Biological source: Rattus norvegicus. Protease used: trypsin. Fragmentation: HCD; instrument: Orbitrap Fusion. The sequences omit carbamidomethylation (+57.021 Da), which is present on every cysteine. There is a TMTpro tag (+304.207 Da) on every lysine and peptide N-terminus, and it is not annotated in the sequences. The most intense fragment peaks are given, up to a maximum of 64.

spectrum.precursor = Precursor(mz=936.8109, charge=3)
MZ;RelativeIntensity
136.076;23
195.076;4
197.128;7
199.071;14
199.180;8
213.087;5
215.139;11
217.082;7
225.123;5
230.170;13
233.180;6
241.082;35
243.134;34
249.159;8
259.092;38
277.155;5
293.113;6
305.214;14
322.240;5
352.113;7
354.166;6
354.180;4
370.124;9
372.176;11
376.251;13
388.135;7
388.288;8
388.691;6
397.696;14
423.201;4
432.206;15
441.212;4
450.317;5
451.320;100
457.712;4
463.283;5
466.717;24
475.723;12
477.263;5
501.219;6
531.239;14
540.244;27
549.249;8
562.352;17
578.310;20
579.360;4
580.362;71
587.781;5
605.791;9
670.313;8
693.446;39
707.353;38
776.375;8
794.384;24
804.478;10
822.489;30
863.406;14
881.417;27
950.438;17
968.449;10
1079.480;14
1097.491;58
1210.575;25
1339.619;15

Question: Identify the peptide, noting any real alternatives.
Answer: ASDESSSELEEEYLIELEK
Chance of being right: 0.99

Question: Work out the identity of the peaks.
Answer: 451.320: y1, 580.362: y2, 1097.491: b8, 693.446: y3, 707.353: b4, 259.092: int(EE), 241.082: int(EE-H2O), 243.134: int(EL), 822.489: y4, 881.417: b6, 1210.575: b9, 794.384: b5, 136.076: Y immonium, 578.310: b3, 950.438: b7-H2O, 562.352: y2-H2O, 1339.619: b10, 863.406: b6-H2O, 305.214: cleaved tag, 1079.480: b8-H2O, 199.071: int(ES-H2O), 376.251: b1, 372.176: int(ELE), 215.139: int(EL-CO), 968.449: b7, 804.478: y4-H2O, 370.124: int(EEE-H2O), 776.375: b5-H2O, 249.159: int(YL-CO), 217.082: int(ES), 388.135: int(EEE), 293.113: int(EY), 354.166: int(ELE-H2O), 501.219: int(ELEE), 277.155: int(YL), 463.283: b2, 225.123: int(EL-H2O)

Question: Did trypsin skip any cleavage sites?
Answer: There are none.